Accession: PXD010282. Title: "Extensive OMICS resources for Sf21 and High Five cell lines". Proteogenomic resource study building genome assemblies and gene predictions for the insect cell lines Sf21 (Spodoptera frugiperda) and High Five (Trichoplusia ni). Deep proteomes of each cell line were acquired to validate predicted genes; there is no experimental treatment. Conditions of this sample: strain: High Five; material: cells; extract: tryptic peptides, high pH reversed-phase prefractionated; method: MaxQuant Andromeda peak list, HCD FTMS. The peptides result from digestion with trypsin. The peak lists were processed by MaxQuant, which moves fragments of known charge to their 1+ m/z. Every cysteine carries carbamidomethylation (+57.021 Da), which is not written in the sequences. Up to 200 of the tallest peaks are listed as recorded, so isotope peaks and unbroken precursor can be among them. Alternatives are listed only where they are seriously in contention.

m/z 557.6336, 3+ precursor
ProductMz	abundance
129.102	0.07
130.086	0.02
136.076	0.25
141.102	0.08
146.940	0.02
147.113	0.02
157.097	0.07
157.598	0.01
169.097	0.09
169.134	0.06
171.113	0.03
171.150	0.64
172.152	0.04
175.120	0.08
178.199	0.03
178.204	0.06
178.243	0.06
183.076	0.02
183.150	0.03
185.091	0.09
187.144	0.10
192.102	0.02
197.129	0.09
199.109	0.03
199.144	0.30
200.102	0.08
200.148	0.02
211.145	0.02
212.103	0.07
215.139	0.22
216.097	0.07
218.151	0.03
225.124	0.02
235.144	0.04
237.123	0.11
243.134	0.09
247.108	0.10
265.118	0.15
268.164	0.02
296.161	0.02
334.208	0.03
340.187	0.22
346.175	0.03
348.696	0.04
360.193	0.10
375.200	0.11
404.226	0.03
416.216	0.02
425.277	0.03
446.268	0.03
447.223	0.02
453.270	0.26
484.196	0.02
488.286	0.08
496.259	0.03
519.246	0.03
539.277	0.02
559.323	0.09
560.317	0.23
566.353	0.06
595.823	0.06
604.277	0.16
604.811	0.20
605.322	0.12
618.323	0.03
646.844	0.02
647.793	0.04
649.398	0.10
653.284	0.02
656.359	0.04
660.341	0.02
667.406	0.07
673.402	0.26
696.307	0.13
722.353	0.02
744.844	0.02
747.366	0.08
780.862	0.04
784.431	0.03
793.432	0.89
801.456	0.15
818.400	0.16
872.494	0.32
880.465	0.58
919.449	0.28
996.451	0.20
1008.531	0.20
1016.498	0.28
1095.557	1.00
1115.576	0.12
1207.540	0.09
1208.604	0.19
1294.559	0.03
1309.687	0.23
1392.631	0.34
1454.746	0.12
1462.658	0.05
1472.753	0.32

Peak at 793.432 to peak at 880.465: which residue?
The step is 87.033; serine (S) has residue mass 87.032 and matches it.

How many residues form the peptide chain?
15 residues long.

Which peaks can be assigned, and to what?
  175.120 y1
  375.200 y3
  488.286 y4
  559.323 y5
  348.696 y6++
  793.432 y7
  880.465 y8
  1008.531 y9
  1095.557 y10
  1309.687 y12
  1472.753 y13
  199.144 b2
  496.259 y9-NH3++
  539.277 y10-H2O++
  595.823 y11-H2O++
  1454.746 y13-H2O
  171.150 a2
  157.097 internal-SP-CO
  185.091 internal-SP
  187.144 internal-TL-CO
  197.129 internal-TL-H2O
  215.139 internal-TL
  216.097 internal-SQ
  237.123 internal-YT-CO
  247.108 internal-YT-H2O
  265.118 internal-YT
  416.216 internal-LSQS
  136.076 Y immonium
  172.152 a2 isotope
  200.148 b2 isotope

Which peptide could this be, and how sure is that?
VVYTLSQSPHALAER
Assignment confidence: high
Competing matches: none

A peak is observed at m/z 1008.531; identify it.
The m/z 1008.531 peak is y9, meaning the last 9 residues (QSPHALAER), charge 1+.

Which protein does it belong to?
Glycerol-3-phosphate acyltransferase 1, mitochondrial-like isoform X1 (LOC113494729, A0A7E5VKW4, Trichoplusia ni), residues 724 to 738.

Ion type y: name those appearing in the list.
y1, y3, y4, y5, y6, y7, y8, y9, y10, y12 and y13.